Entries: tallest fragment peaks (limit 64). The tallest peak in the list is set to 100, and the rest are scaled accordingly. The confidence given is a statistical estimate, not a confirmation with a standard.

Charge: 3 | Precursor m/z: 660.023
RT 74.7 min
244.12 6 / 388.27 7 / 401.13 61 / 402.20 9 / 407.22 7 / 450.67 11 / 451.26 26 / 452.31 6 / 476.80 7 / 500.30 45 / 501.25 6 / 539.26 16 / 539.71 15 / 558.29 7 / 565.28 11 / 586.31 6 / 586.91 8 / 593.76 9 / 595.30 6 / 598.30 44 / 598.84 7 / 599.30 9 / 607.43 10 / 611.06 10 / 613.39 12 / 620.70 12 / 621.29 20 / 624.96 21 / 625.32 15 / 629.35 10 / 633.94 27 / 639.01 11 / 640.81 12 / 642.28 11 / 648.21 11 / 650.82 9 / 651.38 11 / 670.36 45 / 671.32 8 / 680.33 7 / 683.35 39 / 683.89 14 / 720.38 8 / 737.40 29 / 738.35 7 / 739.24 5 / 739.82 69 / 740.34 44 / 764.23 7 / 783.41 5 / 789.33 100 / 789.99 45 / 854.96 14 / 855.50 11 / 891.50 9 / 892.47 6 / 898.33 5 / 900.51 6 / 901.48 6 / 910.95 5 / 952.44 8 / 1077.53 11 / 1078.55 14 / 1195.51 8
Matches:
#1 [TMTpro]-NEQIYQDIGIVPER [very high]
Chemical formula: C81[13C]7H141N21[15N]2O28; Calculated monoisotopic mass: 1977.0492 Da; Intensity explained: 45%; Bonds covered: 7 of 13; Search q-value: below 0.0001; From protein: ABC-type multidrug transport system, ATPase component (KY5_3989c, A0A291QBZ3); Observed mass: 1977.047 Da; Residues whose order the peaks leave open: N1-Y5, P12-R14
Labelled peaks: 401.13 [y3+] | 402.20 [y3+ iso1] | 500.30 [y4+] | 501.25 [y4+ iso1] | 586.31 [y10-H2O++] | 598.30 [b7++] | 613.39 [y5+] | 648.21 [a3+] | 670.36 [y6+] | 671.32 [y6+ iso1] | 683.35 [b9++] | 739.82 [b10++] | 783.41 [y7+] | 789.33 [b4+ or b11++] | 898.33 [y8+] | 952.44 [b5+] | 1195.51 [b7+]

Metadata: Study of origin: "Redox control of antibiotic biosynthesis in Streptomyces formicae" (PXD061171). In terms of species, the sample is from Streptomyces formicae. Sample details: material: whole-cell biomass; medium: SFM agar; time: 5 days growth. The digest was prepared with trypsin. Spectra were recorded on Orbitrap Eclipse using CID fragmentation. Fragments were measured at unit resolution, so match them within 0.5 m/z.